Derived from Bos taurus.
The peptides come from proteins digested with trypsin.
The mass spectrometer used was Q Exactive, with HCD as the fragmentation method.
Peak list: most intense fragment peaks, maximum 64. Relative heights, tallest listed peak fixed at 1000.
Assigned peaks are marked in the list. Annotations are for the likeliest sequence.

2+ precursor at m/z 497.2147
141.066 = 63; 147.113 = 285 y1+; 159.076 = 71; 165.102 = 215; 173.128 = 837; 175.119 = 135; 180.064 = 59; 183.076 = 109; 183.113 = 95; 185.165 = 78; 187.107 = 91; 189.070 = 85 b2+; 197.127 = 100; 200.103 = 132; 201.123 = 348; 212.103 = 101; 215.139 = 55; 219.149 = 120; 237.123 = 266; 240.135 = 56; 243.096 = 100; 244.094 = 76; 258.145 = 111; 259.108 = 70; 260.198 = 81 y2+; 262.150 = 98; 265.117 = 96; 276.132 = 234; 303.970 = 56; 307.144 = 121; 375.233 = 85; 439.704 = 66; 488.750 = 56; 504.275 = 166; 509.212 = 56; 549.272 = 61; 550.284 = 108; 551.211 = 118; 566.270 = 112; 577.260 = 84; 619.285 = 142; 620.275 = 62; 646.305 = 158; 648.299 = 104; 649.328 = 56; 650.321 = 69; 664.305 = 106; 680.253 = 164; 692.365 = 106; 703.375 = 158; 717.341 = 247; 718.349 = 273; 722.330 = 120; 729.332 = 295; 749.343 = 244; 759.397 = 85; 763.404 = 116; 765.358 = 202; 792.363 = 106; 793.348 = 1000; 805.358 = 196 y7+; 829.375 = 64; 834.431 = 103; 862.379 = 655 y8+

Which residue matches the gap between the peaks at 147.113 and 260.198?
A difference of 113.085 is observed; it matches leucine or isoleucine (L/I), residue mass 113.084.

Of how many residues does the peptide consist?
The peptide is 9 residues long.

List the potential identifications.
MGGEDDELK
Est. probability: 99%
Other possibilities: none

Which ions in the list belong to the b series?
b2.

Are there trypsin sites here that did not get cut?
No, none.

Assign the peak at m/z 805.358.
m/z 805.358 is identified as y7+, representing the last 7 residues (GEDDELK), charge 1+.